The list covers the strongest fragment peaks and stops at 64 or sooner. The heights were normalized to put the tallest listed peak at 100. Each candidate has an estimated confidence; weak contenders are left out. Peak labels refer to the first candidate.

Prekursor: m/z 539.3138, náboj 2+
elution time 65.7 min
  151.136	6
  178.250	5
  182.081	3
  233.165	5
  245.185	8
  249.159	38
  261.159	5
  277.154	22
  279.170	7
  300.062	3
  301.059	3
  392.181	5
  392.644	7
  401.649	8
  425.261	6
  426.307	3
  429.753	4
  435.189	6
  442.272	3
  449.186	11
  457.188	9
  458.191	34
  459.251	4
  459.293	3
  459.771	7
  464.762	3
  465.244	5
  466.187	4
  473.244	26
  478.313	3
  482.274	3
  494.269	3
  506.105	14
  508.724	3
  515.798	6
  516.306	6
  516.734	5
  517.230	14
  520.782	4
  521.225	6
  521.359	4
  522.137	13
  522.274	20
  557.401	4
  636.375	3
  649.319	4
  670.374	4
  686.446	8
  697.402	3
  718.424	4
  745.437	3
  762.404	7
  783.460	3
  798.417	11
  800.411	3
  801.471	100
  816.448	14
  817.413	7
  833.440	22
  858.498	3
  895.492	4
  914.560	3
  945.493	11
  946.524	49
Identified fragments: 245.185 = y2, 557.401 = y5, 686.446 = y6, 801.471 = y7, 914.560 = y8, 277.154 = b2, 392.181 = b3, 521.225 = b4, 649.319 = b5, 762.404 = b6, 833.440 = b7, 946.524 = b8, 783.460 = y7-H2O, 464.762 = b8-H2O++, 249.159 = a2, 426.307 = int KLAL
Peptide candidates:
  YLDEKLALL (confidence 99%)
Modified residues: none; Chemical formula: C51H84N10O15; Calculated monoisotopic mass: 1076.6118 Da; Explained intensity: 45%; Backbone bonds with an ion: 8 of 8; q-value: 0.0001; From protein: BAI1-associated protein 3 (BAIAP3, O94812); Residues the ladder does not order: none

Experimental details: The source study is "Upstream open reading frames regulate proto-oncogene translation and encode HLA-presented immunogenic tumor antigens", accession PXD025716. In terms of species, the sample is from Homo sapiens. Experimental condition: material: CD34-enriched hematopoietic progenitor cells from mobilized blood; clinical group: benign (no hematological malignancy); extract: HLA class I peptides (W6/32 immunoaffinity); method: nano-LC-MS/MS, Orbitrap Fusion Lumos, CID, positive. Sample preparation did not include digestion with a protease. Fragmentation mode: CID.